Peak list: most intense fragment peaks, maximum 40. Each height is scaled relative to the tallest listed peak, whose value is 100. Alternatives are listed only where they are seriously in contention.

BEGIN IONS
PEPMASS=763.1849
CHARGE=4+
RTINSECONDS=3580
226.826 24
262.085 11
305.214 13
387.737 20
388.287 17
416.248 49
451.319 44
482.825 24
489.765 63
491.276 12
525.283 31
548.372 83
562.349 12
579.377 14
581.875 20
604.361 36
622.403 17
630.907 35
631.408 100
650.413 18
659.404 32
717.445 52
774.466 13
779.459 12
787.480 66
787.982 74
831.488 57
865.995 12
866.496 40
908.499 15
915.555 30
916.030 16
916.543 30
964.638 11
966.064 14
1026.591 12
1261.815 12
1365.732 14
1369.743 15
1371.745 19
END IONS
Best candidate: (+304.21)-GEILGGM(+15.99)AAVEQPEK(+304.21)PAAQPK(+304.21)
Confidence in the match: 99%
Formula: C116[13C]21H228N28[15N]6O40S
Calculated mass: 3048.7099 Da
Precursor error: +0.2 ppm
Backbone bonds with an ion: 10 of 20
Residues whose order the peaks leave open: G1-E2, M7-V10, E11-Q12, P13-K15, P16-Q19
Identified fragments: 548.37 = y2, 787.98 = y9 2+ 13C, 787.48 = y9 2+, 831.49 = b6, 717.45 = b4, 451.32 = y1, 604.36 = b3, 659.40 = y3-NH3, 915.56 = y6, 916.03 = y11 2+, 774.47 = b5, 305.21 = intact tag, 491.28 = b2, 262.09 = internal-GGM(+15.99)

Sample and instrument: The digesting enzyme was trypsin. Mass spectrometer: Orbitrap Fusion Lumos.